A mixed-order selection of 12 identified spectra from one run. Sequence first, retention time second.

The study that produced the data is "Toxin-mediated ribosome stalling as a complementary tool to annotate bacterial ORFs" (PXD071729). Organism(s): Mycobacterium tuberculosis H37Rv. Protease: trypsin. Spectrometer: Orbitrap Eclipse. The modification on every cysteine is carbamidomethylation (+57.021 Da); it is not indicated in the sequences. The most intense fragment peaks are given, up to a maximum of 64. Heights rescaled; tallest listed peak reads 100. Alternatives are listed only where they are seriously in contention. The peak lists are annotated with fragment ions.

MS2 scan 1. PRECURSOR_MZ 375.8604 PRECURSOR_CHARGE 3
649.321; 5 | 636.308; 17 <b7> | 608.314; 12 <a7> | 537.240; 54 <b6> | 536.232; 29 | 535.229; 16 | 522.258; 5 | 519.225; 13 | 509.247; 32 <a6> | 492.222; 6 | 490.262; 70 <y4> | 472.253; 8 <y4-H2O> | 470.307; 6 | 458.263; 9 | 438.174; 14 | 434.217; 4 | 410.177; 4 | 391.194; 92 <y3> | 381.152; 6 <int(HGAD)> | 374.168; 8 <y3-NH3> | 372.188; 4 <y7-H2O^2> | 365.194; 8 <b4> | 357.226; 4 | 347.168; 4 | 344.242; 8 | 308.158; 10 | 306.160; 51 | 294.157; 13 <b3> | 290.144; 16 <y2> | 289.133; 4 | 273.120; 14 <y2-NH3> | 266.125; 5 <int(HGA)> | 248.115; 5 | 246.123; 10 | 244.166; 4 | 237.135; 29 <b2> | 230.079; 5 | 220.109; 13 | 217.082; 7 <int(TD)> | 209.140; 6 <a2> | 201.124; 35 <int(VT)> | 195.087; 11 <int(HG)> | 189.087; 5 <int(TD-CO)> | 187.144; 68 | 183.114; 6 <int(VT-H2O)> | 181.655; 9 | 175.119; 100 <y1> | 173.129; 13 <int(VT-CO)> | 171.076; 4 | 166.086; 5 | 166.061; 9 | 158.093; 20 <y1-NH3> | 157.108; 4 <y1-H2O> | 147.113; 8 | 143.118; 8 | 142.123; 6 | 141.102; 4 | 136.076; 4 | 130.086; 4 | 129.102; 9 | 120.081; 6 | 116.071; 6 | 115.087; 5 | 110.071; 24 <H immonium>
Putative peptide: VHGADGVVTDR (99%)
Recorded at 28.7 min

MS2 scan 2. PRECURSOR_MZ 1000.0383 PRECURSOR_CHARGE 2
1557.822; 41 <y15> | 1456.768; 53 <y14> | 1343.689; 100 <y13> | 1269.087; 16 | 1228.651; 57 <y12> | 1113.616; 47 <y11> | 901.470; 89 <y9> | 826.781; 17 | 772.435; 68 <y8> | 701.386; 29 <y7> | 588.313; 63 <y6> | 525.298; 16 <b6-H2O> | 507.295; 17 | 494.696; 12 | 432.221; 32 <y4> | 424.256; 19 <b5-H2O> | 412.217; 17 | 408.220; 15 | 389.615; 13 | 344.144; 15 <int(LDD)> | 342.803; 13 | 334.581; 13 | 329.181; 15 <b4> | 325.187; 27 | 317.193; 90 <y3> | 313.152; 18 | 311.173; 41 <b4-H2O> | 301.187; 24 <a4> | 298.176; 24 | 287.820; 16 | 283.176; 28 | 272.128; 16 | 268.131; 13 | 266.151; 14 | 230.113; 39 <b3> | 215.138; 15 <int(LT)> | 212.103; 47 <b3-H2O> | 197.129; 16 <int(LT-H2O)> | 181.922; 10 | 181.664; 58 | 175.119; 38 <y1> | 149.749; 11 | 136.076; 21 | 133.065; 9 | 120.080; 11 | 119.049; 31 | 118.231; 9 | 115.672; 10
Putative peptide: AGTVLTLDDLVEAIGVDAAR (99%)
Recorded at 120.4 min

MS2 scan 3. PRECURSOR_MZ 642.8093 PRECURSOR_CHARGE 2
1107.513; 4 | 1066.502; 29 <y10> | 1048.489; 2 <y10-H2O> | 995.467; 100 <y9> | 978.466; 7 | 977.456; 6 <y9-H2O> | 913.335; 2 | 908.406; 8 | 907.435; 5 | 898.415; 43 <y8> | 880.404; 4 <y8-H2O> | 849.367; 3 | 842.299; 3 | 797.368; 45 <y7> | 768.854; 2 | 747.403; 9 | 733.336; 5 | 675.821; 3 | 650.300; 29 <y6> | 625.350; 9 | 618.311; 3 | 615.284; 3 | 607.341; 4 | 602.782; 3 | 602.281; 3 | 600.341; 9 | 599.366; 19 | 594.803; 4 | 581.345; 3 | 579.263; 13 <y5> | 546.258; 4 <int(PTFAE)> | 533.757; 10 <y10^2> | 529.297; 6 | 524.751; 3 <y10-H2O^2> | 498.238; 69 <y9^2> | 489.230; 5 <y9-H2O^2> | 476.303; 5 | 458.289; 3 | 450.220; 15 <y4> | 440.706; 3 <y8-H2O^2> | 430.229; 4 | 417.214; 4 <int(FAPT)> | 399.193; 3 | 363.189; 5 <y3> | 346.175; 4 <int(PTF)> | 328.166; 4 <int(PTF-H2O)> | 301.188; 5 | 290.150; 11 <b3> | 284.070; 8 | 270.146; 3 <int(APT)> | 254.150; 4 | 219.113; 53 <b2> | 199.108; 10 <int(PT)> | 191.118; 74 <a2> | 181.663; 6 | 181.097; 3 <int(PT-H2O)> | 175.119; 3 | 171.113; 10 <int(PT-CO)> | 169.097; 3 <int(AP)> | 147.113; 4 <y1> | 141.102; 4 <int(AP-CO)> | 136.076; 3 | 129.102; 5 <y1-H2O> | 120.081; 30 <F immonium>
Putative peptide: AFAPTFAESSEK (99%)
Recorded at 63.3 min

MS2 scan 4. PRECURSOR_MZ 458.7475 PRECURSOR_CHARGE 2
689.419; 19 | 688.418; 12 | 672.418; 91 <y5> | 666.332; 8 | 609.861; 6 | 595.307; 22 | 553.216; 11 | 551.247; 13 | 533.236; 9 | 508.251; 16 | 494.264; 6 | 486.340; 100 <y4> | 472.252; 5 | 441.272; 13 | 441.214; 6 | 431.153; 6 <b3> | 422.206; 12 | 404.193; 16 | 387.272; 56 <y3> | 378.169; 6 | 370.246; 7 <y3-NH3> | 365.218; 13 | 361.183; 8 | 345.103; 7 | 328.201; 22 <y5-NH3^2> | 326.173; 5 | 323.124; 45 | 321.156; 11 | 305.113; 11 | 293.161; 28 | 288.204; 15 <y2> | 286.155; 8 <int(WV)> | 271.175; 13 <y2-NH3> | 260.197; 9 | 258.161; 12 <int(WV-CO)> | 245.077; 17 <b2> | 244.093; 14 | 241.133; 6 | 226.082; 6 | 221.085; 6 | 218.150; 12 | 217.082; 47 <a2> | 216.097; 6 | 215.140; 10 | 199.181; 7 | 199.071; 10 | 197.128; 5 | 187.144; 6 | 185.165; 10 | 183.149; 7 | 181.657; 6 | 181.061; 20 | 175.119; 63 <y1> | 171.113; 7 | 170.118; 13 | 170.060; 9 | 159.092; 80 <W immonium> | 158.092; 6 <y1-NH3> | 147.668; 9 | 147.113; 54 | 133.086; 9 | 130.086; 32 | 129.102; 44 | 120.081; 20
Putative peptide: DEWVVLR (99%)
Recorded at 80.1 min

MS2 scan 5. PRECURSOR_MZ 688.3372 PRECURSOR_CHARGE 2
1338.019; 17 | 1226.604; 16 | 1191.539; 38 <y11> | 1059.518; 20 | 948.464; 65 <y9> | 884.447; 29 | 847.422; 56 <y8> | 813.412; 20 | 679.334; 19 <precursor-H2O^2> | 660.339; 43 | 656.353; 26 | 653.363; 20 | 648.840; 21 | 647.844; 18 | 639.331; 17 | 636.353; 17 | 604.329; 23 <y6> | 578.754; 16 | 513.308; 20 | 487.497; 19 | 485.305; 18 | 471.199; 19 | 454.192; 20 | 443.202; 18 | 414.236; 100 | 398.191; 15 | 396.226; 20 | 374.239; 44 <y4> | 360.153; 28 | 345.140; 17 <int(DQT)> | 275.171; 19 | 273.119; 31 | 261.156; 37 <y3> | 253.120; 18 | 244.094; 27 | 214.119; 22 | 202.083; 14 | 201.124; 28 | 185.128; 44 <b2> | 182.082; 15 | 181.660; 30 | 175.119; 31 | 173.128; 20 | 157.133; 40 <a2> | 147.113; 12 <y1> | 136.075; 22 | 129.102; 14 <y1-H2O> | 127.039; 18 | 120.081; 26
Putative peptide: LADQTDQTELGGK (99%)
Recorded at 38.5 min

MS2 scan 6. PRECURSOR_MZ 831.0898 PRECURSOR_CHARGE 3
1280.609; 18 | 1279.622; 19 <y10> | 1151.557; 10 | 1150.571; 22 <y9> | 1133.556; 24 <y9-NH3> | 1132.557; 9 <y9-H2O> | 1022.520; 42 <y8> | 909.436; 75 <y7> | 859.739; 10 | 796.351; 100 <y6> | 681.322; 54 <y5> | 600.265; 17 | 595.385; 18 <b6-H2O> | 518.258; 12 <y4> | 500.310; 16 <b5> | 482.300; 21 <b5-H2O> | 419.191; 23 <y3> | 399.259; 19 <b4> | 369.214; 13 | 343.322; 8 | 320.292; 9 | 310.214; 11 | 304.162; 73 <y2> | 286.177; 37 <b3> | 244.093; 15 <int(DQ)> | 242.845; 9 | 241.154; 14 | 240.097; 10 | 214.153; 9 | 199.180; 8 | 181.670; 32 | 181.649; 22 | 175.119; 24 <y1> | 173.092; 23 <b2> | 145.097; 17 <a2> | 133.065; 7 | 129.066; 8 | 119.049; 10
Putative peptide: TALLTIDQDQLEQLLDYVDER (99%)
Recorded at 121.9 min

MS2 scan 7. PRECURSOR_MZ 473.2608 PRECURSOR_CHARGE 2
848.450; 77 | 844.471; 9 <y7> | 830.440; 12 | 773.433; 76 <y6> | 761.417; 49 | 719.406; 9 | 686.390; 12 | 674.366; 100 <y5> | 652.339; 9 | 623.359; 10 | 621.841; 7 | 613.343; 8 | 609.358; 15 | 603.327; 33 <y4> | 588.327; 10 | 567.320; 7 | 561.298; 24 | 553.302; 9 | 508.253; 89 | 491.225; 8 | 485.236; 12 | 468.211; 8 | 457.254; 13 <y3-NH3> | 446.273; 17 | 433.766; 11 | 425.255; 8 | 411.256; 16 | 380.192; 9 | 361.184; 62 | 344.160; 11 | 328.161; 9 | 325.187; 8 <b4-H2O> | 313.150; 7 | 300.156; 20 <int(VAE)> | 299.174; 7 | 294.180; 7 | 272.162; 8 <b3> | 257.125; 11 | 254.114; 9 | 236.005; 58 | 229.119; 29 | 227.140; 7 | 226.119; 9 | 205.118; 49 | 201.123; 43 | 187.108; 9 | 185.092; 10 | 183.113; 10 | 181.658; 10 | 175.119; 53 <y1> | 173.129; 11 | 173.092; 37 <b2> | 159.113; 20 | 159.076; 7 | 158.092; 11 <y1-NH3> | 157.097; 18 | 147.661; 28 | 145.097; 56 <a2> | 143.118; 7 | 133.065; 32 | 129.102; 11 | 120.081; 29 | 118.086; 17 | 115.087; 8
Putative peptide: TAVAEWLR (99%)
Recorded at 75.4 min

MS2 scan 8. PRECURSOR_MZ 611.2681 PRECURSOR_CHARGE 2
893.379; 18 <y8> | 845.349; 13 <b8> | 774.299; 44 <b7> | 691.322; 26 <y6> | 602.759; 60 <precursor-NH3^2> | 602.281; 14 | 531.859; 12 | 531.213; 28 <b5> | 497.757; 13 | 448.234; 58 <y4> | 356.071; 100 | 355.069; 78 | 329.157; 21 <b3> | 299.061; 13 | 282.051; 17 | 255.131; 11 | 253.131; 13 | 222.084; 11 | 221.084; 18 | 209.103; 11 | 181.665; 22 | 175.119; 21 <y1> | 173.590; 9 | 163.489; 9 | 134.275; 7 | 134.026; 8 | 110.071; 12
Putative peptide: RGDSDQDAMAR (99%)
Recorded at 19.4 min

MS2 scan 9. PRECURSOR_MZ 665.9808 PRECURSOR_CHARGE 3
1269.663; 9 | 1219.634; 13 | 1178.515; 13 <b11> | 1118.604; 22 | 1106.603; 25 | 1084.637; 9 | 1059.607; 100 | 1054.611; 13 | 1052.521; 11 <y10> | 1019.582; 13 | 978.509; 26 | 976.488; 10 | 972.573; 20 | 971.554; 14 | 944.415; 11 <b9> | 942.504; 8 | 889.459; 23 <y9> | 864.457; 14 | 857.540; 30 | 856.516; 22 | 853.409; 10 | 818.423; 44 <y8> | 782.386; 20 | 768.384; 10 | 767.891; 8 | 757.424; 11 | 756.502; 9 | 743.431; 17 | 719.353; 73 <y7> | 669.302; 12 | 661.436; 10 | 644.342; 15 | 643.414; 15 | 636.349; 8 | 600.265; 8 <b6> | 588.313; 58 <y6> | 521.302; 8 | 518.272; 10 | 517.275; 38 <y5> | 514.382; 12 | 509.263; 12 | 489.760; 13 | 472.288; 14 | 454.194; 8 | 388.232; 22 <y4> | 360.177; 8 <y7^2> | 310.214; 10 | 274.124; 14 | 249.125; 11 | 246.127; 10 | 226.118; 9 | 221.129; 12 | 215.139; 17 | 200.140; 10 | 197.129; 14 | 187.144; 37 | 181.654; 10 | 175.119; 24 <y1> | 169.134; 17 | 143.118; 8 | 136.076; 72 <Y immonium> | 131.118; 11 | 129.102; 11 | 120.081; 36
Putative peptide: VDGNDVLACYAVMAEAAAR (99%)
Likely interfering peptide: KLTIASEIYPVLCGSAFK [z=3] - y6 (669.302); b7 (743.431); y7 (782.386); b8 (856.516); y9 (978.509); b9 (1019.582)
Recorded at 103.5 min

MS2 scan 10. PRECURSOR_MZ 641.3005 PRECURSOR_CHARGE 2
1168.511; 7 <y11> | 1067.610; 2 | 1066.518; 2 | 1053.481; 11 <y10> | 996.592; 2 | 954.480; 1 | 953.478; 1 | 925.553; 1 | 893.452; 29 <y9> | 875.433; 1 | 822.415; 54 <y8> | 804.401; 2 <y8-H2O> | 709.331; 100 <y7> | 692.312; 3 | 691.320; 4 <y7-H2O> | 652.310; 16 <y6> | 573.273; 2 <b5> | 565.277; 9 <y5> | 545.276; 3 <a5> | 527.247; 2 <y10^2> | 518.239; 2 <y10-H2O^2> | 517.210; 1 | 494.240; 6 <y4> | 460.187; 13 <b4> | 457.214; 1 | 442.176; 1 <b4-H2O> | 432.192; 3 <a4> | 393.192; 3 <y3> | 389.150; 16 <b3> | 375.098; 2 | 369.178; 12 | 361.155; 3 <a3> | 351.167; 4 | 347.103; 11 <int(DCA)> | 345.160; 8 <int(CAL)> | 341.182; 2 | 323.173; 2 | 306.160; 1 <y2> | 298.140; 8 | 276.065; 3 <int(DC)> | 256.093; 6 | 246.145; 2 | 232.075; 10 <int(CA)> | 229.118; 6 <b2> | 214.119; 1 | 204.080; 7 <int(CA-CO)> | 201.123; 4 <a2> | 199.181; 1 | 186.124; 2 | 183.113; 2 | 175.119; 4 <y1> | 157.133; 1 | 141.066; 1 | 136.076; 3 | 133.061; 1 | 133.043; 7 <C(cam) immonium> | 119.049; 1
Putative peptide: LDCALGSATSMR (99%)
Recorded at 57.3 min

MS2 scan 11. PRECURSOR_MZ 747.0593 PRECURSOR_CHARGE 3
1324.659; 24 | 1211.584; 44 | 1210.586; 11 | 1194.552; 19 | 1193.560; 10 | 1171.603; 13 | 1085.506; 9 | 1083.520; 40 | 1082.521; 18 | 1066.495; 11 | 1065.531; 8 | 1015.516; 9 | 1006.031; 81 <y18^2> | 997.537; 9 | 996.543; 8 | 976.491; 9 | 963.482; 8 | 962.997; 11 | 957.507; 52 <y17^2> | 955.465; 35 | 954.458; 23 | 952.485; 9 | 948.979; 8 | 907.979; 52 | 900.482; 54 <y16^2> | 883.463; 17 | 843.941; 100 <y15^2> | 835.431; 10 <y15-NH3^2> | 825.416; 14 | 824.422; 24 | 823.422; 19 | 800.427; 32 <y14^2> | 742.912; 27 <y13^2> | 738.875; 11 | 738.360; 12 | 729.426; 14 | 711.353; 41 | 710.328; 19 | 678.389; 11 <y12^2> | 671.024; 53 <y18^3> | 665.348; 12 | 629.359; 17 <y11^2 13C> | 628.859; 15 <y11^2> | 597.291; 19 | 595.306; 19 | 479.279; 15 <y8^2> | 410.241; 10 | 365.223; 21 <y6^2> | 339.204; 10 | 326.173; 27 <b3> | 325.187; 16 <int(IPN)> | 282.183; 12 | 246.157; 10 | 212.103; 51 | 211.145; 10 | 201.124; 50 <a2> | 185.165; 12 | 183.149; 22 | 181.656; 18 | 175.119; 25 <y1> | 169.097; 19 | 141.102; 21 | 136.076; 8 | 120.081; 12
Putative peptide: DIPNISDEVLADLDERGIVR (99%)
Likely interfering peptide: APIQQMIDFMAAR [z=2] - b2 (169.097); y2 (246.157); b3 (282.183); b4 (410.241); y5 (595.306); y6 (710.328); y7 (823.422); y8 (954.458); y9 (1082.521)
Recorded at 107.6 min

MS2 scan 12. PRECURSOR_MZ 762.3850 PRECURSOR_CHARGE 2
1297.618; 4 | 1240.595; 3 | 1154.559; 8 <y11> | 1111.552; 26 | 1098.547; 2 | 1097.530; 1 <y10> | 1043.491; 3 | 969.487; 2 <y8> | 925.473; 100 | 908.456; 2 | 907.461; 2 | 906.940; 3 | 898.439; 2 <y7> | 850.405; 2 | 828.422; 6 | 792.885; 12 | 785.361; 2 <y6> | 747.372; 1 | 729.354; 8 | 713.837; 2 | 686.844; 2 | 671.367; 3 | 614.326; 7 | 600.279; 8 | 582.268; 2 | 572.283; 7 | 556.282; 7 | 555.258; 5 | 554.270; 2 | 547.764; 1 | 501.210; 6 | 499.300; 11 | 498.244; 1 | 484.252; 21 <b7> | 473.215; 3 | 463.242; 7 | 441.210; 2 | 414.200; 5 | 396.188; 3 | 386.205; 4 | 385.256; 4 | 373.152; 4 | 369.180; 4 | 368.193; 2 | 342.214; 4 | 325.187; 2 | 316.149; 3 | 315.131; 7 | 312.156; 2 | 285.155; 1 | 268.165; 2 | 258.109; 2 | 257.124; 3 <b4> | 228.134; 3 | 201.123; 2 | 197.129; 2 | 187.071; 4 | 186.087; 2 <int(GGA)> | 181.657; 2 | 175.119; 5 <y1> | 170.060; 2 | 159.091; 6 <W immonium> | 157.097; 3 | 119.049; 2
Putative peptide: GAAGIGGAALWDPPDR (99%)
Likely interfering peptide: VGAGEWPVDDNPLR [z=2] - b2 (157.097); b3 (228.134); b4 (285.155); y3 (385.256); b5 (414.200); y4 (499.300); b6 (600.279); y5 (614.326); y6 (729.354); y7 (828.422); y8 (925.473); y9 (1111.552); y10 (1240.595); y11 (1297.618)
Recorded at 86.5 min